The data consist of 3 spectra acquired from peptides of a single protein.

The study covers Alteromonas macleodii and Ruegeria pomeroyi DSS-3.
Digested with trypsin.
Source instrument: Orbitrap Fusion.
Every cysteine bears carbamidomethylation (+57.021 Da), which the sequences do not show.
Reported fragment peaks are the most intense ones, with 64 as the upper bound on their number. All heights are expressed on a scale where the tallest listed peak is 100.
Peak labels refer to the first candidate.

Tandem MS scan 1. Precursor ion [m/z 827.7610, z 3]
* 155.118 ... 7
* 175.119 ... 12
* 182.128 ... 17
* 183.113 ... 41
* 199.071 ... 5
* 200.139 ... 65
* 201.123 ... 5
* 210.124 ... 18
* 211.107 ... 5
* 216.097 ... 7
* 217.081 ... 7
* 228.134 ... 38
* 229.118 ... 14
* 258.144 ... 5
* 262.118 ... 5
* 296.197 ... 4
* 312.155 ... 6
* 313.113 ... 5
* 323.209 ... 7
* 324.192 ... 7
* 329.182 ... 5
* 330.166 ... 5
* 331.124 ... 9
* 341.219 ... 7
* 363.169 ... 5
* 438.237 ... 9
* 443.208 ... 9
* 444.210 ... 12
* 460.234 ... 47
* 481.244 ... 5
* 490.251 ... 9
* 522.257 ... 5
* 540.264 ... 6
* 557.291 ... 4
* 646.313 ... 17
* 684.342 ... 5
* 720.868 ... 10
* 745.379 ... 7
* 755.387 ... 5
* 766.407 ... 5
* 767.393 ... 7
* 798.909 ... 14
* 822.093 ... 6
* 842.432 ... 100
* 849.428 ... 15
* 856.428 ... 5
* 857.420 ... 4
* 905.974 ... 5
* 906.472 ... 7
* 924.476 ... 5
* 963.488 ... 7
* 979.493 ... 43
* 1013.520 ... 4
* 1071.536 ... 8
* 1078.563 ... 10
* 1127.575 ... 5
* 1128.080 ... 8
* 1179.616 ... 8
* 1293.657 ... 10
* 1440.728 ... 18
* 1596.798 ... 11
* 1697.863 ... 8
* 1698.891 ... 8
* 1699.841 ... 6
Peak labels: y1 at 175.12; int TV-H2O at 183.11; int DT-H2O at 199.07; a2 at 200.14; int TV at 201.12; b2-H2O at 210.12; b2-NH3 at 211.11; int TN at 216.10; int DT at 217.08; b2 at 228.13; int ID at 229.12; int TGV at 258.14; int FN at 262.12; int IDT-H2O at 312.16; int DTN-H2O at 313.11; b3-H2O at 323.21; b3-NH3 at 324.19; int TNL at 329.18; int IDT at 330.17; int DTN at 331.12; b3 at 341.22; int FNT at 363.17; b4-H2O at 438.24; y4-NH3 at 443.21; int IDTN at 444.21; y4 at 460.23; y8^2 at 490.25; b5-NH3 at 540.26; b5 at 557.29; y5 at 646.31; y12^2 at 720.87; y6 at 745.38; b7-H2O at 766.41; b7-NH3 at 767.39; y14^2 at 798.91; prec-NH3^3 at 822.09; y7 at 842.43; y15^2 at 849.43; y16^2 at 905.97; y16^2 M+1 at 906.47; b9-H2O at 924.48; y8 at 979.49; y18^2 at 1013.52; y9 at 1078.56; y20^2 at 1127.58; y20^2 M+1 at 1128.08; y10 at 1179.62; y11 at 1293.66; y12 at 1440.73; y14 at 1596.80; y15 at 1697.86
Interpretation: QVIDTNLTGVFNTVHPVWPGMR
Reliability: 99%

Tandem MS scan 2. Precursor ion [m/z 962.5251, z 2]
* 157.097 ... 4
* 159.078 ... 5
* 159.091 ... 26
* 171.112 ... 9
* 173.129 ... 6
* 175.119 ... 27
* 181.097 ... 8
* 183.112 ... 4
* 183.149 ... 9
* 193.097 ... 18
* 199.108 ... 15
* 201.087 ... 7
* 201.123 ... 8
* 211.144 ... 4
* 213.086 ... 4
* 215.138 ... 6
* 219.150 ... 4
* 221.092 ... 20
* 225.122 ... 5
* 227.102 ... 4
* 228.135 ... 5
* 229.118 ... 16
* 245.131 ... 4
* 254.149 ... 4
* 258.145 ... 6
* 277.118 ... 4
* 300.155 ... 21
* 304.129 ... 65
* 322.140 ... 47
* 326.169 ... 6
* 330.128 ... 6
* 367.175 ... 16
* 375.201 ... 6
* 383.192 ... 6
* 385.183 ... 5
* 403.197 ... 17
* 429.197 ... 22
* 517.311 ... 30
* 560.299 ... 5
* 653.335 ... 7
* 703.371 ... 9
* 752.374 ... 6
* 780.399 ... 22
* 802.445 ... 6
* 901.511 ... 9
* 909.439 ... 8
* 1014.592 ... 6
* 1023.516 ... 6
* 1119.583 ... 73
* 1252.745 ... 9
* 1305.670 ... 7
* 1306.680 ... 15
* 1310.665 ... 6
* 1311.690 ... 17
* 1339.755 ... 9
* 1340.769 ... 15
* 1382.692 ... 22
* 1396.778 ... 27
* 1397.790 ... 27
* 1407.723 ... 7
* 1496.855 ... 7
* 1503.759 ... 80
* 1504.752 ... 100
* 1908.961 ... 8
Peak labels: y1 at 175.12; a2 at 201.12; b2 at 229.12; int VGP at 254.15; b3 at 300.16; int PID at 326.17; int EAE at 330.13; int EVGP at 383.19; b4 at 429.20; y5 at 517.31; y7 at 703.37; y8 at 802.45; y9 at 901.51; y10 at 1014.59; y13 at 1339.76; y14 at 1396.78; y14 M+1 at 1397.79; b14 at 1407.72
Interpretation: VEAEVGPIDIVVAN(deam)AGITR
Reliability: 98%

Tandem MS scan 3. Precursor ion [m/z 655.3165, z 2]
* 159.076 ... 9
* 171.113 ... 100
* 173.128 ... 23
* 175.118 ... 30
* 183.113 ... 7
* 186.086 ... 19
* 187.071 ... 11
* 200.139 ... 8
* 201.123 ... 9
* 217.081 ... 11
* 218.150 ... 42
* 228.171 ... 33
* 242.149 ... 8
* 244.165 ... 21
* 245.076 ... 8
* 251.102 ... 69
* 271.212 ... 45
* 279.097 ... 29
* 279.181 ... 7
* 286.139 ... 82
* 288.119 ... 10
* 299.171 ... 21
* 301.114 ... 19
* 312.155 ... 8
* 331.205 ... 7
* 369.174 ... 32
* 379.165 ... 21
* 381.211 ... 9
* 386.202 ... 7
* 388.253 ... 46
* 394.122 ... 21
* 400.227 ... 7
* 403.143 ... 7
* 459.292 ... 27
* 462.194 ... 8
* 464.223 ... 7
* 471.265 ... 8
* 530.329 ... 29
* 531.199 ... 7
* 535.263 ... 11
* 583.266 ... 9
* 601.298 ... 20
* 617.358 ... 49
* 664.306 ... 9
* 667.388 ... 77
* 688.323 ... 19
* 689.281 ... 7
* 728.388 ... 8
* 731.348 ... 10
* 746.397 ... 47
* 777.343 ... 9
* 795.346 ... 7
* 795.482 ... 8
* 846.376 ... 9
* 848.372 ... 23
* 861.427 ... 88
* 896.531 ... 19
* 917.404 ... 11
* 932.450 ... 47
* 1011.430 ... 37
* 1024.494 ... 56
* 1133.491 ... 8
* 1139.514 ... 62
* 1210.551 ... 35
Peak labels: int SA at 159.08; b2 at 171.11; int AD at 187.07; y2-H2O at 200.14; y2-NH3 at 201.12; int ES at 217.08; y2 at 218.15; int AGI at 242.15; int DE at 245.08; int DY-CO at 251.10; int DY at 279.10; b3 at 286.14; int ESA at 288.12; y4 at 388.25; int DYD at 394.12; int DESA at 403.14; y5 at 459.29; y6 at 530.33; y7 at 617.36; y8-H2O at 728.39; y8 at 746.40; y9 at 861.43; y10 at 1024.49; y11 at 1139.51; y12 at 1210.55
Interpretation: VADYDESAAGIAK
Reliability: 99%

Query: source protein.
Acetoacetyl-CoA reductase (phbB, Q5LXA9, Ruegeria pomeroyi).

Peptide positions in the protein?
VADYDESAAGIAK (56-68), VEAEVGPIDIVVANAGITR (69-87), QVIDTNLTGVFNTVHPVWPGMR (101-122).

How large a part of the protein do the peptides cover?
The peptides cover 54 of the 240 residues, i.e. 22%.